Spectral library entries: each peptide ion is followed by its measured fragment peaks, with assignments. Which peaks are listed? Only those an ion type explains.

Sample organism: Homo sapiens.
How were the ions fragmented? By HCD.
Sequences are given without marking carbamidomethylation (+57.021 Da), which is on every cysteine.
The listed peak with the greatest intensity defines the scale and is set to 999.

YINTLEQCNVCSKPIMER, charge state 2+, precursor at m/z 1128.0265
1. mass:136.0756 | int:269 | id:imm(Y)
2. mass:175.1186 | int:251 | id:y1
3. mass:249.1590 | int:215 | id:a2
4. mass:391.1964 | int:102 | id:b3
5. mass:492.2473 | int:119 | id:b4
6. mass:645.3379 | int:999 | id:y5
7. mass:860.4751 | int:100 | id:y7
8. mass:932.9384 | int:93 | id:y15^2+
9. mass:989.9614 | int:195 | id:y16^2+
10. mass:1020.5084 | int:228 | id:y8
11. mass:1119.0112 | int:462 | id:precursor-H2O^2+
12. mass:1233.6049 | int:108 | id:y10
13. mass:1393.6266 | int:347 | id:y11
14. mass:1521.7073 | int:358 | id:y12
15. mass:1650.7256 | int:563 | id:y13
Conf.: 90%

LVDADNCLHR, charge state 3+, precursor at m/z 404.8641
1. mass:86.0970 | int:999 | id:imm(L/I)
2. mass:88.0399 | int:93 | id:imm(D)
3. mass:110.0715 | int:70 | id:imm(H)
4. mass:112.0873 | int:37 | id:imm(R-NH3)
5. mass:133.0431 | int:39 | id:imm(C(cam))
6. mass:159.0765 | int:324 | id:int(DA-CO)
7. mass:175.1190 | int:296 | id:y1
8. mass:185.1649 | int:671 | id:a2
9. mass:187.0715 | int:196 | id:int(DA)
10. mass:187.1076 | int:51 | id:int(VD-CO)
11. mass:213.1596 | int:96 | id:b2
12. mass:215.1027 | int:78 | id:int(VD)
13. mass:302.0977 | int:63 | id:int(DAD)
14. mass:312.1775 | int:235 | id:y2
15. mass:350.1717 | int:113 | id:y5^2+
16. mass:407.6845 | int:76 | id:y6^2+
17. mass:425.2618 | int:140 | id:y3
18. mass:443.2017 | int:133 | id:y7^2+
19. mass:492.2038 | int:67 | id:y8-NH3^2+
20. mass:500.7168 | int:225 | id:y8^2+
21. mass:550.2510 | int:62 | id:y9^2+
22. mass:585.2929 | int:148 | id:y4
23. mass:699.3350 | int:182 | id:y5
24. mass:797.3359 | int:50 | id:y6-NH3
25. mass:814.3619 | int:204 | id:y6
26. mass:885.3940 | int:71 | id:y7
27. mass:1000.4269 | int:61 | id:y8
Conf.: 99%

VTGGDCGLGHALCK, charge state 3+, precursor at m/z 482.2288
1. mass:110.0714 | int:357 | id:imm(H)
2. mass:129.1022 | int:160 | id:y1-H2O
3. mass:130.0859 | int:93 | id:y1-NH3
4. mass:133.0429 | int:115 | id:imm(C(cam))
5. mass:147.1127 | int:169 | id:y1
6. mass:159.0758 | int:96 | id:int(TG)
7. mass:173.1284 | int:999 | id:a2
8. mass:201.1234 | int:450 | id:b2
9. mass:307.1429 | int:159 | id:y2
10. mass:473.2504 | int:146 | id:y4-H2O
11. mass:508.2415 | int:101 | id:y9^2+
12. mass:622.7776 | int:256 | id:y12^2+
13. mass:673.3011 | int:128 | id:y13^2+
14. mass:685.3460 | int:200 | id:y6
15. mass:855.4536 | int:146 | id:y8
Conf.: 99%